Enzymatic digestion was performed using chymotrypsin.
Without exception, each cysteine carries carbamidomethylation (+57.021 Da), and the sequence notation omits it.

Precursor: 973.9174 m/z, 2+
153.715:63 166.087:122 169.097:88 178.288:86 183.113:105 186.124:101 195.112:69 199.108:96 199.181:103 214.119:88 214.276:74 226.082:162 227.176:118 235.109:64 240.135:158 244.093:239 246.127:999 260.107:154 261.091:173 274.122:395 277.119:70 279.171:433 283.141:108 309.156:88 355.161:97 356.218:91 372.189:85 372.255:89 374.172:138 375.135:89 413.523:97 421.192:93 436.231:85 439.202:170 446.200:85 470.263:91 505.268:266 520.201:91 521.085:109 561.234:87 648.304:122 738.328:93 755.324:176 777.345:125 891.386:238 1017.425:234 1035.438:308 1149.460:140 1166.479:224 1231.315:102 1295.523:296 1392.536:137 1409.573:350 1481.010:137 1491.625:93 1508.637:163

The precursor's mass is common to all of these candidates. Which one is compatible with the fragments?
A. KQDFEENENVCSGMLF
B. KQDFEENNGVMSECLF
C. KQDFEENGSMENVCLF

C, namely KQDFEENGSMENVCLF. Count of matched b and y ions: 6 for A, 8 for B and 12 for C.

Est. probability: 0.99
Ions assigned: y1 (166.087), y2 (279.171), y3 (439.202), b3 (372.189), b5 (648.304), b6 (777.345), b7 (891.386), b9 (1035.438), b10 (1166.479), b11 (1295.523), b12 (1409.573), b13 (1508.637), y3-H2O (421.192), b2-NH3 (240.135), b3-NH3 (355.161), b9-H2O (1017.425), b10-NH3 (1149.460), b12-NH3 (1392.536), int. MEN (375.135), int. QDFE (520.201)